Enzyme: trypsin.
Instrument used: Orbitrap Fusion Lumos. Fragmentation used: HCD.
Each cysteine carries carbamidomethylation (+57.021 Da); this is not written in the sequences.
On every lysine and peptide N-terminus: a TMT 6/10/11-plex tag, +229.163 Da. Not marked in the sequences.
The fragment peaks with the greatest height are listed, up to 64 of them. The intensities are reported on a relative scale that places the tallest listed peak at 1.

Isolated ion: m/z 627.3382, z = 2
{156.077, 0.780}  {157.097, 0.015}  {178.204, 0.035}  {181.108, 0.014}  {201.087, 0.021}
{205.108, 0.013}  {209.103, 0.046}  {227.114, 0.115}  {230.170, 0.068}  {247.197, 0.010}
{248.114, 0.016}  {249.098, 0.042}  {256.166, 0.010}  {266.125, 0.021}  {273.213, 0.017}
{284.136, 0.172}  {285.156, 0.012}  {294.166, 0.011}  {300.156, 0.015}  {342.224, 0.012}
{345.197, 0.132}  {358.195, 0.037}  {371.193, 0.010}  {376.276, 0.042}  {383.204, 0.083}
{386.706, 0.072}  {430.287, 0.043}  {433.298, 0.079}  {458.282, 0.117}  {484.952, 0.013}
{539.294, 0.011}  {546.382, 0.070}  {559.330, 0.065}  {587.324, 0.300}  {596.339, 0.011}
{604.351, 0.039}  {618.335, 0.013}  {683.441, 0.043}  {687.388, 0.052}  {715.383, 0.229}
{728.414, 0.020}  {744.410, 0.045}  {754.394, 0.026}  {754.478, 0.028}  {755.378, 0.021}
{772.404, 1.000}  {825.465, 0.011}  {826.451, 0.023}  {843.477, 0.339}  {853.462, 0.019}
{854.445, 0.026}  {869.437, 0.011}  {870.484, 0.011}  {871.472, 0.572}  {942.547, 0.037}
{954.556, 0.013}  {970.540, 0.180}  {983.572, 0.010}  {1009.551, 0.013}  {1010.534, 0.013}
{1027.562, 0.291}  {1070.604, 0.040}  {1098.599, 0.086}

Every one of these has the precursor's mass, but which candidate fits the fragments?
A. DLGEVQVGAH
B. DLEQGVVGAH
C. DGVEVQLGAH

Answer: B (DLEQGVVGAH).

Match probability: 99%
Marked peaks:
156.08: y1
227.11: y2
284.14: y3
383.20: y4
539.29: y6
345.20: b1
458.28: b2
587.32: b3
715.38: b4
772.40: b5
871.47: b6
970.54: b7
1027.56: b8
1098.60: b9
209.10: y2-H2O
266.13: y3-H2O
754.39: b5-H2O
755.38: b5-NH3
853.46: b6-H2O
854.45: b6-NH3
1009.55: b8-H2O
1010.53: b8-NH3
430.29: a2
559.33: a3
687.39: a4
744.41: a5
843.48: a6
942.55: a7
1070.60: a9
618.34: precursor-H2O++
157.10: internal GV
256.17: internal GVV
285.16: internal QGV
371.19: internal LEQ
230.17: cleaved tag